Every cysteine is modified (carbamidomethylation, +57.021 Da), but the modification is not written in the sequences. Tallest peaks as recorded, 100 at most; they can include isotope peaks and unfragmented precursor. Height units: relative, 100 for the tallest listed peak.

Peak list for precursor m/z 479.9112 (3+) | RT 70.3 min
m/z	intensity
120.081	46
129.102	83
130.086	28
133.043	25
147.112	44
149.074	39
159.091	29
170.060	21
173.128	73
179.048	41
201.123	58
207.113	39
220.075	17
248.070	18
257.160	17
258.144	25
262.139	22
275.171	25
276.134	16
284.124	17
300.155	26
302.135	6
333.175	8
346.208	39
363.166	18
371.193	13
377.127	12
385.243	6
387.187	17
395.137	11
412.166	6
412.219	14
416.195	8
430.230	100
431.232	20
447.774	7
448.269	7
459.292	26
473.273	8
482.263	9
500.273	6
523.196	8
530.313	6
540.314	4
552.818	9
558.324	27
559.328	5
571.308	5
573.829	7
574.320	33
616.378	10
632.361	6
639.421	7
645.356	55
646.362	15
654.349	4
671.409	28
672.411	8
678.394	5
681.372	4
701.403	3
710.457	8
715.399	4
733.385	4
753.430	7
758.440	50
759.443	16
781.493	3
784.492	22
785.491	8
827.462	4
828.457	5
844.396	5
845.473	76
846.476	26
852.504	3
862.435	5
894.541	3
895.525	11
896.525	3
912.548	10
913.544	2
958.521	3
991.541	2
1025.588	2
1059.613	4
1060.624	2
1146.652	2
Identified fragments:
  430.230 y4+
  129.102 y1-H2O+
  120.081 Imm-F
  147.112 y1+
  130.086 y1-NH3+
  671.409 y6+
  558.324 y5+
  133.043 Imm-C(cam)
  784.492 y7+
  262.139 y2+
  431.232 y4+ isotope
  363.166 int. SFQ
  284.124 int. PAD
  412.219 y4-H2O+
  377.127 int. CSF-H2O
  395.137 int. CSF
  895.525 y8-NH3+
  912.548 y8+
  672.411 y6+ isotope
  523.196 int. CSFQ
  785.491 y7+ isotope
  333.175 y3+
  447.774 y8-H2O++
  448.269 y8-NH3++
  573.829 y10++
  530.313 y9++
  559.328 y5+ isotope
  540.314 y5-H2O+
  1059.613 y9+
  896.525 y8-NH3+ isotope
  894.541 y8-H2O+
  1060.624 y9+ isotope
  1146.652 y10+
  913.544 y8+ isotope
Shortlist:
* MCSFQILKPADK (prob. 0.99)
PTMs: only the fixed ones; Molecular formula: C63H104N16O18S2; Calculated monoisotopic mass: 1436.7156 Da; Error: -2.7 ppm; Explained intensity: 39%; Cleavages seen: 10 of 11; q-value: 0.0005; Measured neutral mass: 1436.712 Da

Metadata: The study's record names Homo sapiens and Mus musculus. Digestion enzyme: trypsin. Mass spectrometer: Orbitrap Exploris 480.